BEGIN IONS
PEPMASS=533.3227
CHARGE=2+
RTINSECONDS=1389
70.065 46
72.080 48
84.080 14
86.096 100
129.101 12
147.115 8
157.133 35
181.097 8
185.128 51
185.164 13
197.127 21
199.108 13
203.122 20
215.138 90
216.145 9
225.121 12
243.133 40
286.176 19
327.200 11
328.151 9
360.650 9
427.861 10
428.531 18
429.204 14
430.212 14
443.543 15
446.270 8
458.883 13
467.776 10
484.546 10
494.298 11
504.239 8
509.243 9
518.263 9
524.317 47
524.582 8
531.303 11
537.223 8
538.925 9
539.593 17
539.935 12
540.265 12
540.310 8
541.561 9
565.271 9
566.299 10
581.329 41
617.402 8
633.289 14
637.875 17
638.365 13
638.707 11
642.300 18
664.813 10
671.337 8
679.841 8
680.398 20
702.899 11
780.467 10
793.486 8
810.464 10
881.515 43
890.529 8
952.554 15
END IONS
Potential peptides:
1) LATYLILMK, 0.98
Mods: none | Chemical formula: C51H88N10O12S | Calculated monoisotopic mass: 1064.6304 Da | Error: +0.4 ppm | Intensity explained: 32% | Bonds covered: 5 of 8 | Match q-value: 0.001 | Measured neutral mass: 1064.631 Da | Residues whose order the peaks leave open: L5-M8
Fragment matches: 84.080 = immonium K-NH3 | 86.096 = immonium L/I | 129.101 = y1-H2O+ | 147.115 = y1+ | 157.133 = a2+ | 185.128 = b2+ | 286.176 = b3+ | 467.776 = y8-H2O++ | 524.317 = precursor-H2O++ | 617.402 = y5+ | 780.467 = y6+ | 881.515 = y7+ | 952.554 = y8+

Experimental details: The peptides come from proteins digested with trypsin. Peptide fragmentation: CID.